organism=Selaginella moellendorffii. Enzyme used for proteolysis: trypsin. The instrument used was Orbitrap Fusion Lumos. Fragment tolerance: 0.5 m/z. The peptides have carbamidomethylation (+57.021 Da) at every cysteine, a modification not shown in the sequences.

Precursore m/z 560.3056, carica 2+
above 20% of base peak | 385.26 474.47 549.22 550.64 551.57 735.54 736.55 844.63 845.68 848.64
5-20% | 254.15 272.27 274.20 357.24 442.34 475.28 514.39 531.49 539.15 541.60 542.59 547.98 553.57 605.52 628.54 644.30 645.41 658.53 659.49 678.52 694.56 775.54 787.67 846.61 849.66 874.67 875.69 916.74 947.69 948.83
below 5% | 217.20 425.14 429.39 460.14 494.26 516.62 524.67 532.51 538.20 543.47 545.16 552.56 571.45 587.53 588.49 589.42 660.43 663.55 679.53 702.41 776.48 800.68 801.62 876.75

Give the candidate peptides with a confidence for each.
{"ATVLGEPTFGK": "high, 99%"}

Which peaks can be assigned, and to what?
{"254.15": "b3-H2O+", "272.27": "b3+", "385.26": "b4+", "442.34": "b5+", "474.47": "y9++", "531.49": "y5-H2O+", "551.57": "precursor-H2O++", "571.45": "b6+", "678.52": "y6+", "679.53": "y6+ isotope", "735.54": "y7+", "736.55": "y7+ isotope", "848.64": "y8+", "849.66": "y8+ isotope", "916.74": "b9+", "947.69": "y9+", "948.83": "y9+ isotope"}